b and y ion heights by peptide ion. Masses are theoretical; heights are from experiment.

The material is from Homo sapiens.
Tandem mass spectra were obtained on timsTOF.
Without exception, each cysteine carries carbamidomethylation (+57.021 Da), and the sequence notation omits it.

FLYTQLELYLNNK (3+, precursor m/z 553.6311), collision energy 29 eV
    261.156 | 31 "y2"
    261.160 | 34 "b2"
    375.199 | 52 "y3"
    488.283 | 30 "y4"
    503.782 | 37 "y8++"
    699.867 | 100 "y11++"
    756.409 | 39 "y12++"
    1006.557 | 24 "y8"
    1171.603 | 10 "b9"

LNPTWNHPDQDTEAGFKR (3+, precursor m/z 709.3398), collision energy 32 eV
    228.134 | 67 "b2"
    507.304 | 57 "y4"
    578.341 | 46 "y5"
    583.775 | 33 "y10++"
    632.302 | 51 "y11++"
    659.794 | 38 "b11++"
    700.831 | 42 "y12++"
    707.383 | 75 "y6"
    710.318 | 63 "b12++"
    757.853 | 100 "y13++"
    808.431 | 47 "y7"
    850.892 | 63 "y14++"
    901.416 | 35 "y15++"
    923.458 | 22 "y8"
    949.943 | 91 "y16++"
    1006.964 | 61 "y17++"
    1166.544 | 14 "y10"

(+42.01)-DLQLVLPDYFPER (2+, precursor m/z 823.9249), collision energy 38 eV
    271.129 | 49 "b2"
    399.187 | 54 "b3"
    401.214 | 26 "y3"
    512.271 | 100 "b4"
    548.283 | 18 "y4"
    611.340 | 31 "b5"
    711.346 | 20 "y5"
    724.424 | 56 "b6"
    821.477 | 25 "b7"
    826.373 | 33 "y6"
    923.426 | 83 "y7"
    1036.510 | 51 "y8"
    1135.578 | 33 "y9"
    1248.662 | 19 "y10"
    1376.721 | 22 "y11"

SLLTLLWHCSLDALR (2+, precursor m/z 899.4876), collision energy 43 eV
    415.255 | 65 "b4"
    528.339 | 100 "b5"
    641.423 | 57 "b6"
    834.414 | 24 "y7"
    964.561 | 38 "b8"
    971.473 | 52 "y8"
    1157.552 | 66 "y9"
    1270.636 | 56 "y10"
    1383.720 | 32 "y11"
    1439.735 | 32 "b12"
    1484.768 | 54 "y12"

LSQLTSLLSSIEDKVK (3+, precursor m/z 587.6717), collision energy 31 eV
    329.182 | 44 "b3"
    442.266 | 31 "b4"
    489.303 | 59 "y4"
    543.314 | 37 "b5"
    609.851 | 62 "y11++"
    618.346 | 19 "y5"
    630.346 | 20 "b6"
    660.374 | 70 "y12++"
    716.917 | 76 "y13++"
    731.430 | 53 "y6"
    743.430 | 18 "b7"
    780.946 | 81 "y14++"
    818.462 | 25 "y7"
    824.462 | 100 "y15++"
    905.494 | 34 "y8"
    1018.578 | 56 "y9"
    1131.662 | 15 "y10"
    1218.694 | 47 "y11"
    1319.742 | 25 "y12"
    1432.826 | 13 "y13"

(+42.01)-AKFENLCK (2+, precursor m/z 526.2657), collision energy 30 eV
    242.150 | 16 "b2"
    307.143 | 16 "y2"
    389.218 | 20 "b3"
    420.228 | 27 "y3"
    518.261 | 38 "b4"
    534.270 | 14 "y4"
    632.304 | 5 "b5"
    663.313 | 35 "y5"
    745.388 | 8 "b6"
    810.381 | 100 "y6"
    905.419 | 25 "b7"
    938.476 | 9 "y7"

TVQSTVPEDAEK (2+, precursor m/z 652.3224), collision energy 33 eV
    416.214 | 39 "b4"
    616.330 | 52 "b6"
    688.315 | 62 "y6"
    787.383 | 100 "y7"
    888.431 | 54 "y8"
    975.463 | 76 "y9"
    1028.490 | 39 "b10"
    1103.521 | 80 "y10"

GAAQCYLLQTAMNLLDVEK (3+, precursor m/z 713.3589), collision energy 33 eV
    276.155 | 58 "y2"
    328.162 | 55 "b4"
    375.224 | 43 "y3"
    488.192 | 51 "b5"
    490.251 | 32 "y4"
    567.297 | 20 "y10++"
    603.335 | 32 "y5"
    631.326 | 42 "y11++"
    651.256 | 25 "b6"
    687.869 | 65 "y12++"
    716.419 | 58 "y6"
    764.340 | 100 "b7"
    830.462 | 53 "y7"
    877.424 | 27 "b8"
    961.502 | 23 "y8"
    1005.482 | 45 "b9"
    1032.539 | 67 "y9"
    1106.530 | 49 "b10"
    1133.587 | 25 "y10"
    1177.567 | 27 "b11"
    1261.646 | 15 "y11"

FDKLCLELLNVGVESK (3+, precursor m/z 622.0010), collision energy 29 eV
    363.187 | 70 "y3"
    453.723 | 46 "b7++"
    462.256 | 39 "y4"
    510.265 | 79 "b8++"
    519.277 | 81 "y5"
    566.807 | 65 "b9++"
    618.346 | 100 "y6"
    664.312 | 58 "b5"
    732.389 | 30 "y7"
    751.408 | 28 "b13++"
    777.396 | 48 "b6"
    845.473 | 51 "y8"
    906.439 | 28 "b7"
    958.557 | 76 "y9"
    1019.523 | 34 "b8"
    1132.607 | 46 "b9"
    1246.650 | 26 "b10"